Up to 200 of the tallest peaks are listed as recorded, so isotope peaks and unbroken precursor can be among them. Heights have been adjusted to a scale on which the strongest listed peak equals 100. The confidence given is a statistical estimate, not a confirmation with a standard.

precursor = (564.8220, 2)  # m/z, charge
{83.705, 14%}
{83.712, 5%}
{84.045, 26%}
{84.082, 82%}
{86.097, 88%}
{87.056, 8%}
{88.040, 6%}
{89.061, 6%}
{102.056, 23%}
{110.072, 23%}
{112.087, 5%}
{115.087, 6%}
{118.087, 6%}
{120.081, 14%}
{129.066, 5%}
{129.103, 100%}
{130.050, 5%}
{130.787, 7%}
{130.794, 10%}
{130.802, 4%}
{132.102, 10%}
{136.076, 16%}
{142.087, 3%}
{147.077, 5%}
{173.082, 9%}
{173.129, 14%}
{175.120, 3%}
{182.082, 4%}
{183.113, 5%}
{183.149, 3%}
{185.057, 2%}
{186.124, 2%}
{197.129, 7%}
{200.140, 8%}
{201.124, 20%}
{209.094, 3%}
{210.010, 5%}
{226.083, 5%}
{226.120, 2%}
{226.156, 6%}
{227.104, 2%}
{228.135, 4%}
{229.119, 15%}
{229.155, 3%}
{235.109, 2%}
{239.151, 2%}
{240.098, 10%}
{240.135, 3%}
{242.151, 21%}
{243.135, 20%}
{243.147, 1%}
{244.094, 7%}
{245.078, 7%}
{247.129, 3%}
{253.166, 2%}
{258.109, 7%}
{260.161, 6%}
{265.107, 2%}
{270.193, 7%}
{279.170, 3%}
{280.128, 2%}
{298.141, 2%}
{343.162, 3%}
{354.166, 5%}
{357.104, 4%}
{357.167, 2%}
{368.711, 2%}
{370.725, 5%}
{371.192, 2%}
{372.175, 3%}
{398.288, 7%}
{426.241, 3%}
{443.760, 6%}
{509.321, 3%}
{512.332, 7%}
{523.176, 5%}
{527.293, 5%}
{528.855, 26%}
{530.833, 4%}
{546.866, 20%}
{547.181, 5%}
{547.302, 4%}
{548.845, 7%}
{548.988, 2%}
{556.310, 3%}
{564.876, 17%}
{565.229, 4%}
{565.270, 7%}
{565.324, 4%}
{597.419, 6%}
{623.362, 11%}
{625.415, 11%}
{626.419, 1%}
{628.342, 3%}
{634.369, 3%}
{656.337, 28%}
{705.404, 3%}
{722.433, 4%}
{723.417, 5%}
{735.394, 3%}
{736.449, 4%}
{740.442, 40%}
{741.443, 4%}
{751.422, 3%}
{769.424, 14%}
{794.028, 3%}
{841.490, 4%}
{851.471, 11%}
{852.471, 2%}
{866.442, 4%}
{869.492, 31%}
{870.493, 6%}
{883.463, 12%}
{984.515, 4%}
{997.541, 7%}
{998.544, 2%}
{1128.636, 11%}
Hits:
  RLKNLDEQL: very high
Elemental formula: C48H85N15O16 | Calculated mass: 1127.6299 Da | Intensity explained: 44% | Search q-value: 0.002 | Protein: CCR4-NOT transcription complex subunit 1 (CNOT1, A5YKK6) | Position in protein: 1308-1316 | Order not fixed by the main ion series: R1-L2
Identified fragments:
ion	m/z
Imm-E-H2O	84.045
Imm-K-NH3	84.082
Imm-L/I	86.097
Imm-N	87.056
Imm-D	88.040
Imm-E	102.056
Imm-R-NH3	112.087
y1	132.102
y2-H2O	242.151
y2-NH3	243.135
b2-NH3	253.166
y2	260.161
b2	270.193
internal NLD	343.162
b6++	370.725
y3-H2O	371.192
y3-NH3	372.175
b3	398.288
b7-H2O++	426.241
b4	512.332
p-NH3++	556.310
a5	597.419
b5	625.415
b5 13C	626.419
b6-H2O	722.433
b6-NH3	723.417
b6	740.442
b6 13C	741.443
a7	841.490
b7-H2O	851.471
b7-H2O 13C	852.471
b7	869.492
b7 13C	870.493
b8	997.541
b8 13C	998.544
p	1128.636

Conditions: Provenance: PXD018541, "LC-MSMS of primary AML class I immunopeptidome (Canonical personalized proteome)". Biological source: Homo sapiens. Protease: none. For these measurements the instrument was Q Exactive HF.